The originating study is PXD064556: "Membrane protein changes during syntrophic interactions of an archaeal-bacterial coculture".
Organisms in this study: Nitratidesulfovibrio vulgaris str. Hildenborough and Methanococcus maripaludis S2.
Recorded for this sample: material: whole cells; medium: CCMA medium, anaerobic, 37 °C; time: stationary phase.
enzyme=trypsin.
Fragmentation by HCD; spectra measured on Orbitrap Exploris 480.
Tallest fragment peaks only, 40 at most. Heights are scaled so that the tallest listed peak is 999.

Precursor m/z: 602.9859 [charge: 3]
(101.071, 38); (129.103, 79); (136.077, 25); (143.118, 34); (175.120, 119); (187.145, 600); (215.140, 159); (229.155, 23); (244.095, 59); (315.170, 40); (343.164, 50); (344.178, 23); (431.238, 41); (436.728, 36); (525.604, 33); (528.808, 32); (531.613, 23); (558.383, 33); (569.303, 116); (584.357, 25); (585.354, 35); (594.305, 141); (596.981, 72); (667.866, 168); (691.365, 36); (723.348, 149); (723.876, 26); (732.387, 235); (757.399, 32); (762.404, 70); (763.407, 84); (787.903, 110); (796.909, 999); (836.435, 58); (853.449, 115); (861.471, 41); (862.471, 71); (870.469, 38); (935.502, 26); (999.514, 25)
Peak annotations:
101.071 → immonium Q
136.077 → immonium Y
175.120 → y1
187.145 → a2
215.140 → b2
344.178 → b3
431.238 → y3
436.728 → b7++
569.303 → y13+++
594.305 → y4
596.981 → precursor-H2O+++
667.866 → y10++
723.348 → y5
723.876 → y11-NH3++
732.387 → y11++
787.903 → y12-H2O++
796.909 → y12++
836.435 → y6
853.449 → y13++
935.502 → y7
Candidate peptides: {"TLEEKRDVLEYQQR": "99%"}
Modifications: none | Formula: C77H127N23O27 | Calculated monoisotopic mass: 1805.9272 Da | Mass error: +4.8 ppm | Cleavages seen: 10 of 13 | Protein match: DNA repair protein RecN (recN, Q728Y9) | Precursor neutral mass: 1805.936 Da | Stretches of unproven order: K5-D7